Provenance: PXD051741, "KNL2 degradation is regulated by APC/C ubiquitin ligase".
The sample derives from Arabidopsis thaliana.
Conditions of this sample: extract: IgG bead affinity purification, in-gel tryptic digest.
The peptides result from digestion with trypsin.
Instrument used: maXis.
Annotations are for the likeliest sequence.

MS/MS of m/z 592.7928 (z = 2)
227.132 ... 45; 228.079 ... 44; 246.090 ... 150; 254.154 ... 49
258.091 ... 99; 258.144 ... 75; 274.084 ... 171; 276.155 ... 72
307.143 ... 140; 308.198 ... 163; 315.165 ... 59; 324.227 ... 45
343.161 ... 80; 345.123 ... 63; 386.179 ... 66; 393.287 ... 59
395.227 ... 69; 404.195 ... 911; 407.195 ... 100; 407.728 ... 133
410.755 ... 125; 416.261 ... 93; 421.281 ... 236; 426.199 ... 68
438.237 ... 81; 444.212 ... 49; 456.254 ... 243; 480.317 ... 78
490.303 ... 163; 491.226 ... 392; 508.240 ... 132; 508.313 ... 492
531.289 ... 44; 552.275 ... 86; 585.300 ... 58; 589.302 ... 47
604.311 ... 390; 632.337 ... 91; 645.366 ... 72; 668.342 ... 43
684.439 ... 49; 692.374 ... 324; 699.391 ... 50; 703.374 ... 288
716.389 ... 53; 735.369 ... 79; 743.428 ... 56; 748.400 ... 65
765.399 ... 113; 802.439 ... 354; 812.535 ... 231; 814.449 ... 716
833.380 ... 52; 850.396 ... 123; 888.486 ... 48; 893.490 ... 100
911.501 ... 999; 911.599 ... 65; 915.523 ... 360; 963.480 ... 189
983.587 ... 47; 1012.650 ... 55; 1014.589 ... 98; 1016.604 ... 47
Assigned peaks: 307.143 y2+ +C[Carbamidomethyl]K, 404.195 y3+ +P, 491.226 y4+ +S, 604.311 y5+ +L, 814.449 y7+ +PI, 407.728 y7++, 911.501 y8+ +P, 456.254 y8++, 274.084 b2+ +[Acetyl]-AC[Carbamidomethyl], 699.391 y6-H2O+, 893.490 y8-H2O+, 246.090 a2+, 258.091 int(C[Carbamidomethyl]P), 308.198 int(PPI), 324.227 int(PIL), 345.123 int(SPC[Carbamidomethyl]), 421.281 int(PPIL), 508.313 int(PPILS), 668.342 int(PILSPC[Carbamidomethyl])
Leading candidate: [Acetyl]-AC[Carbamidomethyl]PPILSPC[Carbamidomethyl]K - fairly high
Modified residues: acetylation on the N-terminus, carbamidomethylation on C2 and carbamidomethylation on C9 | Error: -1.6 ppm | Bond coverage: 6 of 9 | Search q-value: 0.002 | Residues whose order the peaks leave open: A1-C2, P4-I5, C9-K10